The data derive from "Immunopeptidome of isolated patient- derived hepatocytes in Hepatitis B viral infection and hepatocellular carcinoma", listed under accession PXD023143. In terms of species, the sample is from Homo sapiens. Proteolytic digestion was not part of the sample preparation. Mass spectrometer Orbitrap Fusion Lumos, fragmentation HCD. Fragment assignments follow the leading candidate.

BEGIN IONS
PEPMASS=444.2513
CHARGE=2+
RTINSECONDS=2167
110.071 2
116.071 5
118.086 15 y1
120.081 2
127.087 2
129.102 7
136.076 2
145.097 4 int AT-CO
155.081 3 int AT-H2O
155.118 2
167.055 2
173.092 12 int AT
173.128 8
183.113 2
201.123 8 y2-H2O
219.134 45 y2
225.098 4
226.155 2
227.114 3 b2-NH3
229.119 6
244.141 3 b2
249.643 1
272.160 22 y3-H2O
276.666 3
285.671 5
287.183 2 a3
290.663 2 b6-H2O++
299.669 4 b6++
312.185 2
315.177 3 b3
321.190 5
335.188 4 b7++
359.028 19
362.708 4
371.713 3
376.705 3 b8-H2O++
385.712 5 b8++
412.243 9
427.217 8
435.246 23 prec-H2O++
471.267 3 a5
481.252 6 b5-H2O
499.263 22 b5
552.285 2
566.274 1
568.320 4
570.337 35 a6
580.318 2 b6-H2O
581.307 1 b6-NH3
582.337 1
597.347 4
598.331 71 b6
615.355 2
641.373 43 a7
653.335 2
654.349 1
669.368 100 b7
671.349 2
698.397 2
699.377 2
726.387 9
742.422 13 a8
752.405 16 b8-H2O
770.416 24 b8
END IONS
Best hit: SRAPSVATV - 99%
PTMs: none
Molecular formula: C37H66N12O13
Error: +0.9 ppm
Matched intensity: 78%
Backbone bonds with an ion: 6 of 8
Protein: Filamin-B (FLNB, O75369)
Location: 2103-2111
Measured neutral mass: 886.488 Da
Stretches of unproven order: S1-R2, P4-S5